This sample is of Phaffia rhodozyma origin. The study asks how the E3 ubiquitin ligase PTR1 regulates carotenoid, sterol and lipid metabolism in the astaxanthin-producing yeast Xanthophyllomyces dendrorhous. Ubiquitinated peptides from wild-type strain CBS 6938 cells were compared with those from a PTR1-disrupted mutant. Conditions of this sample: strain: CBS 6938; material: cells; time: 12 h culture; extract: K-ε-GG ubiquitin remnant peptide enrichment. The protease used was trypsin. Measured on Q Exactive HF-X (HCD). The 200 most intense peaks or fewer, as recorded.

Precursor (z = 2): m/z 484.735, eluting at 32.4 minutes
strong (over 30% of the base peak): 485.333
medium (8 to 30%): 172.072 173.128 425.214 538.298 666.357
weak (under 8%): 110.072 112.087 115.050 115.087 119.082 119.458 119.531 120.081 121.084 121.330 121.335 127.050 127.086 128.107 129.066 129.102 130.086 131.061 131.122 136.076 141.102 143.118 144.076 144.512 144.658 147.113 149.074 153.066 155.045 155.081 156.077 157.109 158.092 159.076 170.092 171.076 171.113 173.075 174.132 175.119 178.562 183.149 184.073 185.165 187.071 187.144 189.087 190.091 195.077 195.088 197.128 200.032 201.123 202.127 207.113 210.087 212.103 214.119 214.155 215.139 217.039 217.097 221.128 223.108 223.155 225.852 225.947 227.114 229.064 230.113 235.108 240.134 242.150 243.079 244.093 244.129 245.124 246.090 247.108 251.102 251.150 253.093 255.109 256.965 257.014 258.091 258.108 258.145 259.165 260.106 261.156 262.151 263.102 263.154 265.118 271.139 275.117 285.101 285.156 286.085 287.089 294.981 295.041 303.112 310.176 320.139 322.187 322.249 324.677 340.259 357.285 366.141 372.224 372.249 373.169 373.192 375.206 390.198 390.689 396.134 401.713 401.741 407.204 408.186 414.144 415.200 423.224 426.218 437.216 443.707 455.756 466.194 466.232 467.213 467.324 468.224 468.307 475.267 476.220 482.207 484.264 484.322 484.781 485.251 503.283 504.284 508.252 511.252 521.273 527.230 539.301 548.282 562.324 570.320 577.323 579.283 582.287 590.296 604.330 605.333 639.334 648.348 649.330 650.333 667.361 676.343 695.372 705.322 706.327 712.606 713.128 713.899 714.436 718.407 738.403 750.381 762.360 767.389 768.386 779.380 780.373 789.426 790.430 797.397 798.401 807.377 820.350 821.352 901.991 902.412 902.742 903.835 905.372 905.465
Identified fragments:
- y1 +R, 175.119
- y2 +S, 262.151
- y3 +Y, 425.214
- y4 +L, 538.298
- y5 +Q, 666.357
- y6 +M, 797.397
- b2 +GN, 172.072
- b3 +M, 303.112
- y1-H2O, 157.109
- y1-NH3, 158.092
- y2-NH3, 245.124
- y3-H2O, 407.204
- y3-NH3, 408.186
- y4-NH3, 521.273
- y5-H2O, 648.348
- y5-NH3, 649.330
- y5-H2O++, 324.677
- y6-H2O, 779.380
- y6-NH3, 780.373
- y6-H2O++, 390.198
- y6-NH3++, 390.689
- b2-NH3, 155.045
- b3-H2O, 285.101
- b3-NH3, 286.085
- b4-NH3, 414.144
- b5-NH3, 527.230
- a2, 144.076
- a3, 275.117
- precursor-NH3++, 476.220
- internal-QL-CO, 214.155
- internal-YS-CO, 223.108
- internal-QL, 242.150
- internal-NM, 246.090
- internal-YS, 251.102
- internal-MQ, 260.106
- internal-MQL, 373.192
- immonium R-NH3, 112.087
- immonium Y, 136.076
- b2 isotope, 173.075
- y2 isotope, 263.154
- b3-NH3 isotope, 287.089
- y3 isotope, 426.218
- y4 isotope, 539.301
- y5-NH3 isotope, 650.333
- y5 isotope, 667.361
- y6 isotope, 798.401
Assignment: GNMQLYSR 99%
Elemental formula: C40H65N13O13S
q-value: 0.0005
From protein: Clathrin heavy chain (A0A0F7SQW9)
Protein positions: 179-186